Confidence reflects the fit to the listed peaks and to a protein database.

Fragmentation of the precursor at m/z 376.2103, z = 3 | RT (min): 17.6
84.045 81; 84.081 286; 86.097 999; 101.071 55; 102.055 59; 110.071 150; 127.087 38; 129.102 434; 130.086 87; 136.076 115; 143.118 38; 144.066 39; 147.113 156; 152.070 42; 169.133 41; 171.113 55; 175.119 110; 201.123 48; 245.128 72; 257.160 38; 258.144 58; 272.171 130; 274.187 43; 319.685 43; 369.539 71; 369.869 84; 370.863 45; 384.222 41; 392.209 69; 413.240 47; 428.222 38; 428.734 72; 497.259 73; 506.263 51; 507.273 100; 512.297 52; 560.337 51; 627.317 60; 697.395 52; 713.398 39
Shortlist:
* LGDKH[Oxidation]ATLQK [leaning, 70%]
Peak identities: immonium Q-NH3 (84.045), immonium K-NH3 (84.081), immonium L/I (86.097), immonium Q (101.071), immonium H (110.071), y1-H2O (129.102), y1-NH3 (130.086), a2 (143.118), y1 (147.113), b2 (171.113), y2-H2O (257.160), a3 (258.144), y9 2+ (507.273), y5 (560.337), y6 (713.398)

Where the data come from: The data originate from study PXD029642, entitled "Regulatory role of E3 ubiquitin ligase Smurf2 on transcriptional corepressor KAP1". Biological source: Homo sapiens. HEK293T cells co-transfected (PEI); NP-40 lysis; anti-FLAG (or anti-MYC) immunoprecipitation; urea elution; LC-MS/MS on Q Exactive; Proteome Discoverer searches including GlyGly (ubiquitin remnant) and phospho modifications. The sample: strain: HEK293T; material: cells; genotype: FLAG-KAP1 overexpression. Protein digestion was performed with trypsin. Mass spectrometer Q Exactive, fragmentation HCD.